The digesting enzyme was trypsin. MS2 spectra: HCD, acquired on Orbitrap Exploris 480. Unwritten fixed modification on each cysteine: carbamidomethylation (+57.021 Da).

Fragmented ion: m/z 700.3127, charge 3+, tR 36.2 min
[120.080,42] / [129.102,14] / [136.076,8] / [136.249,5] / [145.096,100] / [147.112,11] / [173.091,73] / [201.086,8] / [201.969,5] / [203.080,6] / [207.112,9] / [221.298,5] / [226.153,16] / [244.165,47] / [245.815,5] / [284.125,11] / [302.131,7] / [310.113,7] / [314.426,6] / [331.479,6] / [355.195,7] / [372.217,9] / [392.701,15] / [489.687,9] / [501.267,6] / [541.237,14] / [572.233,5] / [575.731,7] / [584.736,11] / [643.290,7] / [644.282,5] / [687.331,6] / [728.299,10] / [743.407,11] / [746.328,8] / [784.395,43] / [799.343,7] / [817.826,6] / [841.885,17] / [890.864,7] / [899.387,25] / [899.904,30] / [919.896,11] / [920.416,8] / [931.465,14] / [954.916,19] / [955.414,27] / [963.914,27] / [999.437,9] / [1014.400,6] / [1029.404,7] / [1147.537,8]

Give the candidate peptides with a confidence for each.
- TAEN[+0.9840]GHFGHSEFPWEQPK (almost certain)

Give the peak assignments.
120.080 -> imm. F; 129.102 -> y1-H2O; 145.096 -> a2; 147.112 -> y1; 173.091 -> b2; 201.086 -> internal AE; 226.153 -> y2-H2O; 244.165 -> y2; 284.125 -> b3-H2O; 302.131 -> b3; 310.113 -> internal N[+0.9840]GH; 355.195 -> y3-NH3; 392.701 -> y6²⁺; 501.267 -> y4; 541.237 -> internal PWEQ; 575.731 -> b11-H2O²⁺; 584.736 -> b11²⁺; 784.395 -> y6; 841.885 -> y14²⁺; 931.465 -> y7; 954.916 -> y16-H2O²⁺; 955.414 -> y16-NH3²⁺; 963.914 -> y16²⁺; 999.437 -> y17²⁺; 1147.537 -> y9

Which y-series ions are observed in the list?
y1, y2, y4, y6, y7, y9, y14, y16 and y17.

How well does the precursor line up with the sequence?
The m/z calculates to 700.3133, so the error is -0.9 ppm.